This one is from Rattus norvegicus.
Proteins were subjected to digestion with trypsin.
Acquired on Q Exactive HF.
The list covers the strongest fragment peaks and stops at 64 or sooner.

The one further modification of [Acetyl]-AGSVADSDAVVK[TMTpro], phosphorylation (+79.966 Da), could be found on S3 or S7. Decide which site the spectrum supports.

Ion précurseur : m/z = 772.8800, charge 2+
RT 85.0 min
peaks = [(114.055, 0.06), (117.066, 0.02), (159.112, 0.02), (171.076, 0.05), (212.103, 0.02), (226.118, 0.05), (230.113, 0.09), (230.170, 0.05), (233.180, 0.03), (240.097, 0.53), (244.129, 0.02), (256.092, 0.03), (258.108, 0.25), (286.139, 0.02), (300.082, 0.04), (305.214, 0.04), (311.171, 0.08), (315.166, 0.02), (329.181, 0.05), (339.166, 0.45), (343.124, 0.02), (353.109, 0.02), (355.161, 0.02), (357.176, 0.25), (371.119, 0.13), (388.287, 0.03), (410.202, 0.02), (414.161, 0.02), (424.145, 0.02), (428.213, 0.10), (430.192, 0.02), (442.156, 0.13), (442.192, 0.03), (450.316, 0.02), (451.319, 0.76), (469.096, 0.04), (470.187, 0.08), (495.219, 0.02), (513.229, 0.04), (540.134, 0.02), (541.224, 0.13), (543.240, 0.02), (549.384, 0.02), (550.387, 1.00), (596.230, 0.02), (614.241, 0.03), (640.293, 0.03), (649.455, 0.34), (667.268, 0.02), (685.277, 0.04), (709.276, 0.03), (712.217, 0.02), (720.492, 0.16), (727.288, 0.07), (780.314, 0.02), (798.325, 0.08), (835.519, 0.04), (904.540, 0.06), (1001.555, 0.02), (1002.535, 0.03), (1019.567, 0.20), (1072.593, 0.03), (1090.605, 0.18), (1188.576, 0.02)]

The modification is placed on S7, which gives [Acetyl]-AGSVADS[Phospho]DAVVK[TMTpro]. A modification at S7 accounts for b3 at 258.108, b4 at 357.176 and b5 at 428.213, whereas one at S3 does not.

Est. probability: 99%
Fragment ions: 114.055 -> b1 | 171.076 -> b2 | 226.118 -> internal GSV-H2O | 230.113 -> a3 | 240.097 -> b3-H2O | 244.129 -> internal GSV | 258.108 -> b3 | 286.139 -> internal VAD | 305.214 -> tag ion | 315.166 -> internal GSVA | 329.181 -> a4 | 339.166 -> b4-H2O | 357.176 -> b4 | 410.202 -> b5-H2O | 428.213 -> b5 | 451.319 -> y1 | 469.096 -> internal ADS[Phospho]D | 543.240 -> b6 | 550.387 -> y2 | 649.455 -> y3 | 720.492 -> y4 | 727.288 -> b8-H3PO4 | 798.325 -> b9-H3PO4 | 835.519 -> y5 | 904.540 -> y6-H3PO4 | 1019.567 -> y7-H3PO4 | 1090.605 -> y8-H3PO4 | 1188.576 -> y8